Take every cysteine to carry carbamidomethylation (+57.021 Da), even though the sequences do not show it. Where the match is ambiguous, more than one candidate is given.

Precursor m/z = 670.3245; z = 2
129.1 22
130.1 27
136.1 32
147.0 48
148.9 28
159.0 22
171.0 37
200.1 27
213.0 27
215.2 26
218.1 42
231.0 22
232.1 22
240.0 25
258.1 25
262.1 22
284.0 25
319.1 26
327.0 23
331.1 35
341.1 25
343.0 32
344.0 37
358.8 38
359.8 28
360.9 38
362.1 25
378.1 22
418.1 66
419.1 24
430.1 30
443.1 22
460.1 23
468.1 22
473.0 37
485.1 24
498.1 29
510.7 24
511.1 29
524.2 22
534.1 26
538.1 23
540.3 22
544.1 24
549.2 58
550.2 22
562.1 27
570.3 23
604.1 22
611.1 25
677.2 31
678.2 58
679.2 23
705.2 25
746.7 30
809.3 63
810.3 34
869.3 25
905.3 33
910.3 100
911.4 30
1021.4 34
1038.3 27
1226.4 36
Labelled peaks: 147.0 [y1 +K] | 218.1 [y2 +A] | 331.1 [y3 +L] | 418.1 [y4 +S] | 549.2 [y5 +M] | 678.2 [y6 +E] | 809.3 [y7 +M] | 910.3 [y8 +T] | 1038.3 [y9 +Q] | 1226.4 [y11 +GM] | 171.0 [b2 +LG] | 430.1 [b4 +MQ] | 200.1 [y2-H2O] | 284.0 [b3-H2O] | 419.1 [y4 isotope] | 550.2 [y5 isotope] | 679.2 [y6 isotope] | 810.3 [y7 isotope] | 911.4 [y8 isotope]
Possible sequences:
#1 LGMQTMEMSLAK	99%
PTMs: none
Chemical formula: C55H98N14O18S3
Theoretical neutral mass: 1338.6346 Da
Mass error: -0.1 ppm
Intensity explained: 40%
Bonds covered: 11 of 11
Protein match: Twitching motility protein (Tery_1747, Q114R7)
Protein positions: 315-326
Precursor neutral mass: 1338.634 Da
Order taken from the database: none

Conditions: Species of origin: Trichodesmium erythraeum IMS101. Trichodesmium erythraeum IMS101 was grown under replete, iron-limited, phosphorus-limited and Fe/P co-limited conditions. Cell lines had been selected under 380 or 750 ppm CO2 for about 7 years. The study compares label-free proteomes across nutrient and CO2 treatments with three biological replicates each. Recorded for this sample: strain: IMS101. Cleavage enzyme: trypsin. MS used: Orbitrap Fusion. MS2 resolution: low (0.5 m/z tolerance).